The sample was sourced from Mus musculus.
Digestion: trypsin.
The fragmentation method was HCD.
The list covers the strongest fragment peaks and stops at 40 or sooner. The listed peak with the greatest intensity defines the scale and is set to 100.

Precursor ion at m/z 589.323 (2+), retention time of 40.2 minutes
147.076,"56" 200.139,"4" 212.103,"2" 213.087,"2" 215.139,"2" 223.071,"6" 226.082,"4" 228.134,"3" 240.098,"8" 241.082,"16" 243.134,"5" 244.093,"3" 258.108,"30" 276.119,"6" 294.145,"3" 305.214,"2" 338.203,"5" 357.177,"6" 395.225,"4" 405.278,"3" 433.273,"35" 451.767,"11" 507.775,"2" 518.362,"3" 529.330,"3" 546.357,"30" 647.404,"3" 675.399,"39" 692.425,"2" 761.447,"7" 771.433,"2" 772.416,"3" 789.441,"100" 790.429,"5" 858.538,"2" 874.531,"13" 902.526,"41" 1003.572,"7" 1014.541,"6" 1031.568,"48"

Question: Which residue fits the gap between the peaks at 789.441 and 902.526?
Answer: Delta = 113.085; match: leucine or isoleucine (L/I) (residue mass 113.084).

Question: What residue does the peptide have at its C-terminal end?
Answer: Glutamine, written Q.

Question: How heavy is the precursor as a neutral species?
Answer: 1176.631 Da; that is (m/z − 1.00728) times 2.

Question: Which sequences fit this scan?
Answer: (+304.21)-QLENLEQ
ID confidence: almost certain
Lower-ranked matches: none in contention

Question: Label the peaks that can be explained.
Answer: 147.076 -> y1, 200.139 -> internal-NL-CO, 215.139 -> internal-LE-CO, 226.082 -> internal-EN-H2O, 228.134 -> internal-NL, 243.134 -> internal-LE, 244.093 -> internal-EN, 258.108 -> y2-H2O, 276.119 -> y2, 305.214 -> whole tag, 357.177 -> internal-LEN, 405.278 -> a1, 433.273 -> b1, 518.362 -> a2, 529.330 -> b2-NH3, 546.357 -> b2, 647.404 -> a3, 675.399 -> b3, 761.447 -> a4, 771.433 -> b4-H2O, 772.416 -> b4-NH3, 789.441 -> b4, 874.531 -> a5, 902.526 -> b5, 1003.572 -> a6, 1014.541 -> b6-NH3, 1031.568 -> b6

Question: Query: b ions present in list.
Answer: b1, b2, b3, b4, b5 and b6.

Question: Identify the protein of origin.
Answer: V-type proton ATPase subunit H (Atp6v1h, Q8BVE3), residues 317 to 323.

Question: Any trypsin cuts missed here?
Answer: The peptide contains none.